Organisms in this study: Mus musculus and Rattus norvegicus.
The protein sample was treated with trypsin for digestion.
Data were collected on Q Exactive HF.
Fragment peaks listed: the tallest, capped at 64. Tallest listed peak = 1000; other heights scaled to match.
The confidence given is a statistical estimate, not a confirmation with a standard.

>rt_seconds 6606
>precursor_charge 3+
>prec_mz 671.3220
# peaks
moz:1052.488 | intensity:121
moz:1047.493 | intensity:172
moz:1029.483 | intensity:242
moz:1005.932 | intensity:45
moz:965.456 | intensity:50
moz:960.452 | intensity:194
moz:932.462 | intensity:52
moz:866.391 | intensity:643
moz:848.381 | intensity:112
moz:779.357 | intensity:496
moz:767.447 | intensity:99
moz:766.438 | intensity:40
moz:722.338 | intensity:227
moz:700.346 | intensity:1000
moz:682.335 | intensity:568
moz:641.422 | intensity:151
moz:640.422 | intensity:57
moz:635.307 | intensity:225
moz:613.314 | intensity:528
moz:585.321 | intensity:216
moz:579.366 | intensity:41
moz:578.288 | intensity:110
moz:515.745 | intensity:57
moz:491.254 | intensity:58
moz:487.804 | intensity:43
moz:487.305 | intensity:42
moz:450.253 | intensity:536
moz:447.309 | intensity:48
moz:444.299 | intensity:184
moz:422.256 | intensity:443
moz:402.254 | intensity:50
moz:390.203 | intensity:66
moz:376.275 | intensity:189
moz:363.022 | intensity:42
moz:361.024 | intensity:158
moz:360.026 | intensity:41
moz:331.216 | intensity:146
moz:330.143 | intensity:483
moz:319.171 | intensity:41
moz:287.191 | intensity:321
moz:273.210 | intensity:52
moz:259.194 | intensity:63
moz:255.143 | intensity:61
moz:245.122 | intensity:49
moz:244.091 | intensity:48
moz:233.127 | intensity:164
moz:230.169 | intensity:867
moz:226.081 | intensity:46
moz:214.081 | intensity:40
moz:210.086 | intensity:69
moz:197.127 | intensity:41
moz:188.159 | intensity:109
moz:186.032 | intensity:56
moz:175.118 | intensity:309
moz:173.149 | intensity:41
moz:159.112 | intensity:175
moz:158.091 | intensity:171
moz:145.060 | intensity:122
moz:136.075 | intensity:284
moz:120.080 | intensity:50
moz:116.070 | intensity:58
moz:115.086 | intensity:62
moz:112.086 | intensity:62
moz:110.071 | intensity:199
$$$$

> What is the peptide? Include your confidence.
  [+229.1629]-GYYSPYSVSGSGSTAGSR	high

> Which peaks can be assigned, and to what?
| m/z | ion |
|---|---|
| 175.118 | y1 |
| 319.171 | y3 |
| 390.203 | y4 |
| 491.254 | y5 |
| 578.288 | y6 |
| 635.307 | y7 |
| 722.338 | y8 |
| 779.357 | y9 |
| 866.391 | y10 |
| 965.456 | y11 |
| 1052.488 | y12 |
| 287.191 | b1 |
| 450.253 | b2 |
| 613.314 | b3 |
| 700.346 | b4 |
| 960.452 | b6 |
| 1047.493 | b7 |
| 158.091 | y1-NH3 |
| 245.122 | y2-NH3 |
| 848.381 | y10-H2O |
| 682.335 | b4-H2O |
| 1029.483 | b7-H2O |
| 259.194 | a1 |
| 422.256 | a2 |
| 585.321 | a3 |
| 932.462 | a6 |
| 145.060 | int. SG |
| 112.086 | imm R-NH3 |
| 136.075 | imm Y |
| 230.169 | cleaved tag |

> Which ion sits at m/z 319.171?
m/z: 319.171 | Ion: y3 | Description: the last 3 residues (GSR), charge 1+

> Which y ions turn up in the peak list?
y1, y3, y4, y5, y6, y7, y8, y9, y10, y11 and y12.

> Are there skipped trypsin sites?
No, none.

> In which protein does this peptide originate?
Plectin (Plec, Q9QXS1, Mus musculus), residues 4617 to 4634; it is shared, with other genes numbering 1.